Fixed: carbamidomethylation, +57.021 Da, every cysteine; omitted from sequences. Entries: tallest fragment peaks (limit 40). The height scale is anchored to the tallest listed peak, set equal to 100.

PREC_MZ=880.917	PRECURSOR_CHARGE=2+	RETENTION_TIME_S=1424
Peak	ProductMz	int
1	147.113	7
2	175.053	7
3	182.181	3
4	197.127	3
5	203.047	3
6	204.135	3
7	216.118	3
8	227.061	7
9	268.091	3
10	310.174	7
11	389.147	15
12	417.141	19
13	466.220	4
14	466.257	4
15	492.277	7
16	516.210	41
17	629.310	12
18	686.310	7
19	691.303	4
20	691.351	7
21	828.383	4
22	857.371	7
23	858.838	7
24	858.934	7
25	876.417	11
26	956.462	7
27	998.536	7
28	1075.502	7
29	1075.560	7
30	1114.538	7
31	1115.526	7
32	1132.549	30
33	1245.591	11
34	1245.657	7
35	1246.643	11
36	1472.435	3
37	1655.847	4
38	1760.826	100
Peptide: [Acetyl]-CDVVLGAQWGDEGKGK
Assignment confidence: very strong, 99%
Modifications: acetylation on the N-terminus | Elemental formula: C75H117N21O26S | Bond coverage: 8 of 15 | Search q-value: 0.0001
Peak identities:
m/z 147.11: y1
m/z 175.05: a1
m/z 203.05: b1
m/z 204.14: y2
m/z 389.15: a3
m/z 417.14: b3
m/z 516.21: b4
m/z 686.31: b6
m/z 876.42: y8
m/z 1075.50: y10
m/z 1114.54: y11-H2O
m/z 1115.53: y11-NH3
m/z 1132.55: y11
m/z 1760.83: p

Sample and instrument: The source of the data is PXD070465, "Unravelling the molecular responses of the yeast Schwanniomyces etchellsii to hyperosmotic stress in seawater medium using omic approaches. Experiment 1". Conditions of this sample: organism: Schwanniomyces etchellsii; strain: CECT 11406; material: yeast cells. Proteolysis was carried out with trypsin. The peptides were measured on TripleTOF 6600+.